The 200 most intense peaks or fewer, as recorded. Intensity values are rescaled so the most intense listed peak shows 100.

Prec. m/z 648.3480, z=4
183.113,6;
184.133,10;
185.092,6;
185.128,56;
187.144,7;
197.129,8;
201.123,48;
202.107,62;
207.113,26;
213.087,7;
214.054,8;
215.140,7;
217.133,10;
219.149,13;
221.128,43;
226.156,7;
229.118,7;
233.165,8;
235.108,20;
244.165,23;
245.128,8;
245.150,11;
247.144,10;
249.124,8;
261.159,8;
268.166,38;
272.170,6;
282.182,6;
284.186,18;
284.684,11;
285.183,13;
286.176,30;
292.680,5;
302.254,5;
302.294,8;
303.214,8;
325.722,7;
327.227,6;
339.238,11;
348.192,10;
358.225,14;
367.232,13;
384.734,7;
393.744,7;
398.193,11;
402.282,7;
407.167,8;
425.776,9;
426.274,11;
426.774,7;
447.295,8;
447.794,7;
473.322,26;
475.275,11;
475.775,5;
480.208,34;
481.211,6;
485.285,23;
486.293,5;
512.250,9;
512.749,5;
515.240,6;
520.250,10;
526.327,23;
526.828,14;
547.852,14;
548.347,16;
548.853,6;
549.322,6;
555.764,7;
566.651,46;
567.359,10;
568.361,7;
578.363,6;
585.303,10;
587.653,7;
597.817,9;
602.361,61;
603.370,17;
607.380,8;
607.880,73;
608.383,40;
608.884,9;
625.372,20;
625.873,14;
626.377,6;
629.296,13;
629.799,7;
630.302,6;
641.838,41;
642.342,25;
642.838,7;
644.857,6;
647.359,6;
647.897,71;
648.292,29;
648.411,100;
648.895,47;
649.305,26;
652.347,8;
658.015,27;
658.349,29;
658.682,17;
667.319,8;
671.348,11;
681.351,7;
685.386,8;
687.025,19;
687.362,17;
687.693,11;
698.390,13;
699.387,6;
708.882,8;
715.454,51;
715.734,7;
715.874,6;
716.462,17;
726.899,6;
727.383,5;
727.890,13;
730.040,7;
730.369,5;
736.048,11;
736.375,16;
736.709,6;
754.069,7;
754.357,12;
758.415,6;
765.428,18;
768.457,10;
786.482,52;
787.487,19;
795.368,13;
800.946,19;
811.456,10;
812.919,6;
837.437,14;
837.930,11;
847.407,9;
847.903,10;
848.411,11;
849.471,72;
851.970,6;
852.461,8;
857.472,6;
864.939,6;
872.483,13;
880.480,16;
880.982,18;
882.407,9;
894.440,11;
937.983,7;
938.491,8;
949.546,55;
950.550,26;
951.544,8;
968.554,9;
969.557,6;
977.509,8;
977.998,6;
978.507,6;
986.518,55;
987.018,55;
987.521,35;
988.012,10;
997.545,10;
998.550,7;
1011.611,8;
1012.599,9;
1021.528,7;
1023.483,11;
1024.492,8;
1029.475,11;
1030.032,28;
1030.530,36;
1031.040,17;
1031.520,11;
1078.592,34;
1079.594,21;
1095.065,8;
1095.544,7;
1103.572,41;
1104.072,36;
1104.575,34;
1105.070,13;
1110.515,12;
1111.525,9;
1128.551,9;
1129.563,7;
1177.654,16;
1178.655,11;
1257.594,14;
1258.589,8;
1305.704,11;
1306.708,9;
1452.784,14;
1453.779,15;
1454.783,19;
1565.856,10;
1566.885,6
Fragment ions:
185.128 → b2
268.166 → b3-H2O
286.176 → b3
292.680 → y5-H2O 2+
303.214 → y2
348.192 → internal-TVF
358.225 → y6 2+
367.232 → b4-H2O
384.734 → y7-H2O 2+
393.744 → y7 2+
402.282 → y3
407.167 → internal-PDGH
473.322 → y4
475.275 → y8 2+
475.775 → y8 2+ M+1
520.250 → internal-PDGHL
602.361 → y5
603.370 → y5 M+1
644.857 → y11-NH3 2+
658.015 → y17 3+
658.349 → y17 3+ M+1
658.682 → y17 3+ M+2
667.319 → internal-PDGHLF
687.025 → y18 3+
687.362 → y18 3+ M+1
687.693 → y18 3+ M+2
698.390 → b7-H2O
699.387 → b7-H2O M+1
715.454 → y6
716.462 → y6 M+1
726.899 → y12 2+
736.048 → y19 3+
786.482 → y7
787.487 → y7 M+1
851.970 → y14 2+
880.480 → y15 2+
880.982 → y15 2+ M+1
894.440 → b16-NH3 2+
937.983 → y16 2+
938.491 → y16 2+ M+1
949.546 → y8
950.550 → y8 M+1
977.509 → y17-H2O 2+
977.998 → y17-NH3 2+
978.507 → y17-NH3 2+ M+1
986.518 → y17 2+
987.018 → y17 2+ M+1
987.521 → y17 2+ M+2
1021.528 → y18-NH3 2+
1030.032 → y18 2+
1030.530 → y18 2+ M+1
1031.040 → y18 2+ M+2
1078.592 → y9
1079.594 → y9 M+1
1103.572 → y19 2+
1104.072 → y19 2+ M+1
1104.575 → y19 2+ M+2
1105.070 → y19 2+ M+3
1177.654 → y10
1178.655 → y10 M+1
1305.704 → y11
1306.708 → y11 M+1
1452.784 → y12
1453.779 → y12 M+1
1454.783 → y12 M+2
1565.856 → y13
Assignment: AITVFSPDGHLFQVEYAIEAVKR
ID confidence: almost certain, 99%
Modifications: none
Theoretical neutral mass: 2589.3591 Da
Matched intensity: 41%
Species: Ectocarpus siliculosus
Precursor neutral mass: 2589.363 Da
Order not shown by the fragments: A1-I2, K22-R23

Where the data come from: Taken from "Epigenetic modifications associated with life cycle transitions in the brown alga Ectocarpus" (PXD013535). The sample analysed here came from Ectocarpus siliculosus. Sample details: strain: Ec32; material: histones from isolated nuclei; extract: acid-extracted histones, SDS-PAGE gel band, protease digest. The protein sample was treated with trypsin for digestion. MS instrument: Q Exactive HF-X | fragmentation: HCD.